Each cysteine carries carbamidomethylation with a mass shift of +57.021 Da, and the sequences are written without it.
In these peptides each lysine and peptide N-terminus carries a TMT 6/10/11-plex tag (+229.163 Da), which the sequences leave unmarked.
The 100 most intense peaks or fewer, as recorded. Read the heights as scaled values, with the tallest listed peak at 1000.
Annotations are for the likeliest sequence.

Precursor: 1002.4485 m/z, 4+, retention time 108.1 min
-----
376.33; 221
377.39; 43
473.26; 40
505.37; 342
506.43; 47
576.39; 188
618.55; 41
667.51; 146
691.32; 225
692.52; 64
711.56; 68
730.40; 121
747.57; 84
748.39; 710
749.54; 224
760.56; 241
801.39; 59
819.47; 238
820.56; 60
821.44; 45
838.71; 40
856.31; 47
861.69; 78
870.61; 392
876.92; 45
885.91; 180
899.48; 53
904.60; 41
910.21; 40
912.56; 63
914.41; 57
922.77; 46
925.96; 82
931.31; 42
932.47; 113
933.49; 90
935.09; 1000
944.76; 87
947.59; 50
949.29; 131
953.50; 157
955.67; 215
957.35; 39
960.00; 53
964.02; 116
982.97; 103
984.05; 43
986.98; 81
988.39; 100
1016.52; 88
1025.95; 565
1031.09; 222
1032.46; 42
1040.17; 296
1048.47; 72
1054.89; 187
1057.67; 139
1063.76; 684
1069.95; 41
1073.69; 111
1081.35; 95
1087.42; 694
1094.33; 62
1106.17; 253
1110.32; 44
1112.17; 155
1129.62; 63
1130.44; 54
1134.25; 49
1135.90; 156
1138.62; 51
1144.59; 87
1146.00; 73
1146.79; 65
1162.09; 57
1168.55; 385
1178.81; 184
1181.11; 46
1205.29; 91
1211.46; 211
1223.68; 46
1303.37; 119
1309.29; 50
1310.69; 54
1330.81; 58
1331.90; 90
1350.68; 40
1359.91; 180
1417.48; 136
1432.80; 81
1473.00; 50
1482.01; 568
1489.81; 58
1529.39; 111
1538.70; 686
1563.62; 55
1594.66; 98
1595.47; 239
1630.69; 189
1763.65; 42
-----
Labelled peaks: 935.09 [b16++], 748.39 [y5], 1482.01 [b25++], 870.61 [b15++], 505.37 [y2], 1040.17 [b18++], 760.56 [b13++], 819.47 [y6], 691.32 [y4], 749.54 [y5 isotope], 1031.09 [b18-H2O++], 376.33 [y1], 1630.69 [b28++], 576.39 [y3], 1359.91 [b23++], 885.91 [b16-H3PO4++], 667.51 [b11++], 1417.48 [b24++], 730.40 [y5-H2O], 1303.37 [b22++], 932.47 [y7], 1529.39 [b26-H2O++], 1594.66 [b27++], 925.96 [b16-H2O++], 1432.80 [b25-H3PO4++], 711.56 [b13-H3PO4++], 692.52 [y4 isotope], 820.56 [y6 isotope], 801.39 [y6-H2O], 1310.69 [b23-H3PO4++], 1309.29 [y21++], 506.43 [y2 isotope], 1181.11 [b20++], 377.39 [y1 isotope], 1069.95 [y17++], 618.55 [b11-H3PO4++], 1350.68 [b23-H2O++]
Peptide candidates:
1. LDDAHS[Phospho]LGSGAGEGYEPIS[Phospho]DDELDEILAGDAEK (55%)
2. LDDAHSLGS[Phospho]GAGEGYEPIS[Phospho]DDELDEILAGDAEK (45%)
Protein match: Zinc finger CCCH domain-containing protein 13 (ZC3H13, Q5T200)
Position in protein: 1447-1479
Species: Homo sapiens

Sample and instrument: The sample was prepared from Homo sapiens. Recorded for this sample: strain: HEK293T; material: cells; extract: phosphopeptide enrichment (Fe-NTA); fraction: 4. Protease: trypsin. Spectra were acquired by CID fragmentation; the instrument was Orbitrap Fusion Lumos. Fragment m/z values are accurate only to about 0.5.